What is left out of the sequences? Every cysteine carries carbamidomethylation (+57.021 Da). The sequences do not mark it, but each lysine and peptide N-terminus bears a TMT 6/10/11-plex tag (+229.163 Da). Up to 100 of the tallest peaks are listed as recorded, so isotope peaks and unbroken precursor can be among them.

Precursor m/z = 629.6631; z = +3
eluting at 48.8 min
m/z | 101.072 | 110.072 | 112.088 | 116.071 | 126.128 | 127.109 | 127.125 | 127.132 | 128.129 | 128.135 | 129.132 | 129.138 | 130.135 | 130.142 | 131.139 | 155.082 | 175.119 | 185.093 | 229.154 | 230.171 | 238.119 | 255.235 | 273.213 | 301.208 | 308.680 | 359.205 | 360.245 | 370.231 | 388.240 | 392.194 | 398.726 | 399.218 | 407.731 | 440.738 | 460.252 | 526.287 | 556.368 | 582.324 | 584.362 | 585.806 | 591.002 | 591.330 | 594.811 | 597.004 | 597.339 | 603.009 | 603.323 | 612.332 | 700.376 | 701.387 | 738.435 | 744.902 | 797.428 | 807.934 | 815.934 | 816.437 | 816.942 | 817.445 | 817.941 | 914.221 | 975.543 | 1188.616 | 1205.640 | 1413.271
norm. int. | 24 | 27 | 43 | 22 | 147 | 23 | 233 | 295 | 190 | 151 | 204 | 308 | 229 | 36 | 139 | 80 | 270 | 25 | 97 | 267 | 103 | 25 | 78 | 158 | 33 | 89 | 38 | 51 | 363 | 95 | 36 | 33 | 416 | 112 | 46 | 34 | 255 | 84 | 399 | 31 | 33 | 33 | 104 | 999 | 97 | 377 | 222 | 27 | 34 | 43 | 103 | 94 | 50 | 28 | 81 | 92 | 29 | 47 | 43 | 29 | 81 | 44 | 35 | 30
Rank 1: ASPVPGPGT(ph)PTRTPSR
Confidence in the match: 99%
Modified residues: phosphorylation on T9 | Chemical formula: C75[13C]4H133N23[15N]O27P | Error: +3.2 ppm | Source protein: TBC1 domain family member 10B (Tbc1d10b, Q8BHL3) | Location: 128-143 | Observed mass: 1885.967 Da
Fragment assignments: 175.119: y1, 359.205: y3, 460.252: y4, 308.680: y5++, 407.731: y7++, 301.208: b1, 388.240: b2, 584.362: b4, 738.435: b6, 700.376: y6-NH3, 797.428: y7-NH3, 398.726: y7-H2O++, 399.218: y7-NH3++, 526.287: y10-H3PO4++, 1205.640: y12-H3PO4, 603.323: y12-H3PO4++, 701.387: y14-H3PO4++, 744.902: y15-H3PO4++, 370.231: b2-H2O, 975.543: b9-H3PO4, 273.213: a1, 360.245: a2, 556.368: a4, 597.004: prec-H3PO4+++, 155.082: internal PG, 185.093: internal SP, 112.088: imm R-NH3, 230.171: tag ion, 126.128: tag reporter, 127.125: tag reporter, 127.132: tag reporter, 128.129: tag reporter, 128.135: tag reporter, 129.132: tag reporter, 129.138: tag reporter, 130.135: tag reporter, 130.142: tag reporter, 131.139: tag reporter, 597.339: prec-H3PO4+++ 13C

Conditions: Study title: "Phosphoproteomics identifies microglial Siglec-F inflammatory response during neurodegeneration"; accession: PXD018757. organism=Mus musculus. The sample: method: TMT labelled, phosphopeptide enrichment, LC-MS/MS. Proteins were proteolysed with trypsin. Fragmentation was done with HCD.